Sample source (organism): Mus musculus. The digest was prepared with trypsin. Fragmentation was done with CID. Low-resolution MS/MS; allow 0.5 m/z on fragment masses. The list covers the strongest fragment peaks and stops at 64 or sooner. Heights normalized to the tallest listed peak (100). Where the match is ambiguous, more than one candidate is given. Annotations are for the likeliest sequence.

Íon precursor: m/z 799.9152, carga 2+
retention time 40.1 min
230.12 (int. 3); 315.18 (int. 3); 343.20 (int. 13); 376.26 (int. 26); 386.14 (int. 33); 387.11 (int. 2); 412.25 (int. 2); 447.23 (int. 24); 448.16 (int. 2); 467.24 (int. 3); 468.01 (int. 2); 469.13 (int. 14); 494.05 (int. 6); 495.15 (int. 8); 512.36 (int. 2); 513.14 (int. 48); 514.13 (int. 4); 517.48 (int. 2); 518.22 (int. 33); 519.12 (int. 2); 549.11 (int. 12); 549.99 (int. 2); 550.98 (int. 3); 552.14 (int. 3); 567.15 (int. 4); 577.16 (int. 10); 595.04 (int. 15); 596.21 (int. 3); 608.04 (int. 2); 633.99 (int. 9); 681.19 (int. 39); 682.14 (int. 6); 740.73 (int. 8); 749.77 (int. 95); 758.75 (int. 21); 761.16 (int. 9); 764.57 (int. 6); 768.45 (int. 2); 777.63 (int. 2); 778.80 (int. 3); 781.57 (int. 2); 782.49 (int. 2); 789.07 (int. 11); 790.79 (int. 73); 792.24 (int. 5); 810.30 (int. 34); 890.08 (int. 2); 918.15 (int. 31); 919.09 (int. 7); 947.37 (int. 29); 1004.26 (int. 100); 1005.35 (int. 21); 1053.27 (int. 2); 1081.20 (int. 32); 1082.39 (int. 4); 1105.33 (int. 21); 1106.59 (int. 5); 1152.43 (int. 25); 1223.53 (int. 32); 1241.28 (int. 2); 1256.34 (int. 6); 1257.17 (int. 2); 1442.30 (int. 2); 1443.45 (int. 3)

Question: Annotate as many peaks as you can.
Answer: 1004.26 [y7], 790.79 [p-H2O²⁺], 681.19 [y4], 810.30 [y5], 518.22 [y3], 1223.53 [b9], 1081.20 [b7], 918.15 [b6], 947.37 [y6], 376.26 [y1], 1152.43 [b8], 447.23 [y2], 1005.35 [y7+i], 1105.33 [y8], 595.04 [b3], 343.20 [b1], 789.07 [b5], 577.16 [b3-H2O], 761.16 [a5], 633.99 [b4-H2O], 919.09 [b6+i], 494.05 [b2], 1256.34 [y9], 682.14 [y4+i], 792.24 [y5-H2O], 567.15 [a3], 1082.39 [b7+i], 315.18 [a1], 596.21 [b3+i], 1053.27 [a7], 448.16 [y2+i], 519.12 [y3+i], 1257.17 [y9+i]

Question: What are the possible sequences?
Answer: (+229.16)-LC(+47.98)TGHEYAAK(+229.16) (confidence 0.90)

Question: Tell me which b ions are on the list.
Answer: b1, b2, b3, b5, b6, b7, b8 and b9.

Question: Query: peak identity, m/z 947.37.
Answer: That's y6 at m/z 947.37, in other words the last 6 residues (HEYAAK), charge 1+.